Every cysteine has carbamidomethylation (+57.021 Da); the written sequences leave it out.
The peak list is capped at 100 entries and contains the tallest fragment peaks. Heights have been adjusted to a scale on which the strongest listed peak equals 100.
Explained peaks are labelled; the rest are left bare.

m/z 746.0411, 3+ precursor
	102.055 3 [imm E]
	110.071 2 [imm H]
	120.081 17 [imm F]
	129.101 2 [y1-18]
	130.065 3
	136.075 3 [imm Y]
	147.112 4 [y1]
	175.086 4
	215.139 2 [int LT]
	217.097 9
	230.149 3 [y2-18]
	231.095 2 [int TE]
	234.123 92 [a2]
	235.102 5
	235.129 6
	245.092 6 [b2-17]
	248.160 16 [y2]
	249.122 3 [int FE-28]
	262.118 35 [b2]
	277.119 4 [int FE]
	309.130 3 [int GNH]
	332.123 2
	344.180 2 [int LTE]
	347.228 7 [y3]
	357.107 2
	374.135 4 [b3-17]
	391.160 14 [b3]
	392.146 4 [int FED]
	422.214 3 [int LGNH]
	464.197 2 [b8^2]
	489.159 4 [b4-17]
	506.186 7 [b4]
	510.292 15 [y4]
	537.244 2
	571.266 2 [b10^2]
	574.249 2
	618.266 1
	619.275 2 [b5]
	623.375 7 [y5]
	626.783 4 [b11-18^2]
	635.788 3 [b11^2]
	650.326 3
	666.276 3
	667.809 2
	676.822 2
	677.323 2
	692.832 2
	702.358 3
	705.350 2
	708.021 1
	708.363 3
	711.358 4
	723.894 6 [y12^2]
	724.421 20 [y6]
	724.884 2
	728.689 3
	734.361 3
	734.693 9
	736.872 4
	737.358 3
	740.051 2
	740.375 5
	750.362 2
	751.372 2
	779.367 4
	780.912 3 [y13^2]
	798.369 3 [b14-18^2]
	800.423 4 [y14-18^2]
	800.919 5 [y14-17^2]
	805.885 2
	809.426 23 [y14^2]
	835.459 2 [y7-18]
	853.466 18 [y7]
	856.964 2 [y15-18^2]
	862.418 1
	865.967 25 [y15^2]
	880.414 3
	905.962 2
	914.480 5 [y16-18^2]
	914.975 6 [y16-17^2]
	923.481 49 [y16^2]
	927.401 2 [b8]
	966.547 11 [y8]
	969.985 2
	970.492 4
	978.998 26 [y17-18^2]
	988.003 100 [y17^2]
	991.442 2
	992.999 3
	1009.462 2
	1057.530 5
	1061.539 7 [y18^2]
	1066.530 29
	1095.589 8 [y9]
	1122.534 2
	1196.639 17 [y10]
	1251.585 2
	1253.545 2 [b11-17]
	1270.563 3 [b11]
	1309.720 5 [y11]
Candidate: NFEDLGNHLTELETIYVTK
ID confidence: 99%
Competing matches: none in contention
Modified residues: none
Chemical formula: C100H154N24O34
Calculated mass: 2235.1059 Da
Cleavages seen: 18 of 18
Residues the ladder does not order: none

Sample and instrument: Conditions of this sample: run type: standard. Acquired with HCD fragmentation. Origin: chemical peptide synthesis.